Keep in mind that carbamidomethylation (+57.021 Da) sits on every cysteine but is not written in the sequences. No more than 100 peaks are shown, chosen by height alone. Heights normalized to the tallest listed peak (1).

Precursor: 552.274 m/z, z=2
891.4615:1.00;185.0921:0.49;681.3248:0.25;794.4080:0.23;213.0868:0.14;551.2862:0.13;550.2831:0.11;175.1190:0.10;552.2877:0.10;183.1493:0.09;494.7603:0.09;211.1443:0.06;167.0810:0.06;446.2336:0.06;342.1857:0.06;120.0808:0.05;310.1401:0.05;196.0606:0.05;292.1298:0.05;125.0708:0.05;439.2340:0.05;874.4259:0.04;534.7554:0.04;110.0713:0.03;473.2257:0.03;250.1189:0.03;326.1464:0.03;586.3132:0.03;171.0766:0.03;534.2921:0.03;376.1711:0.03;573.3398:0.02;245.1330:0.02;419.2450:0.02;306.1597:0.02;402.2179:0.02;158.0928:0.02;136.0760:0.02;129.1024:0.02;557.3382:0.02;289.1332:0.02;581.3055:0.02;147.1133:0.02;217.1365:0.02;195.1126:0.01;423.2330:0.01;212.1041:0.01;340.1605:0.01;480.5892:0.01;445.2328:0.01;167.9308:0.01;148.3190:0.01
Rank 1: DPPLMMLMR
Posterior probability: 0.99
Alternative assignments: none
PTMs: none
Formula: C47H82N12O12S3
Cleavages seen: 8 of 8
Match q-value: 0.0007
Stretches of unproven order: none
What each peak is: 175.1190: y1; 306.1597: y2; 419.2450: y3; 550.2831: y4; 681.3248: y5; 794.4080: y6; 891.4615: y7; 446.2336: y7^2; 494.7603: y8^2; 213.0868: b2; 310.1401: b3; 158.0928: y1-17; 289.1332: y2-17; 402.2179: y3-17; 292.1298: b3-18; 185.0921: a2; 183.1493: internal-PL-28; 195.1126: internal-PP; 211.1443: internal-PL; 217.1365: internal-LM-28; 245.1330: internal-LM; 342.1857: internal-PLM; 376.1711: internal-LMM; 439.2340: internal-PPLM; 473.2257: internal-PLMM; 586.3132: internal-PLMML

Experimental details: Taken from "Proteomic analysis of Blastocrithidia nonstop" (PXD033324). Sample conditions: organism: Blastocrithidia nonstop; strain: p57; material: cells; extract: tryptic peptides (FASP). Proteins were subjected to digestion with trypsin. MS/MS on LTQ Orbitrap Elite, fragmentation by HCD.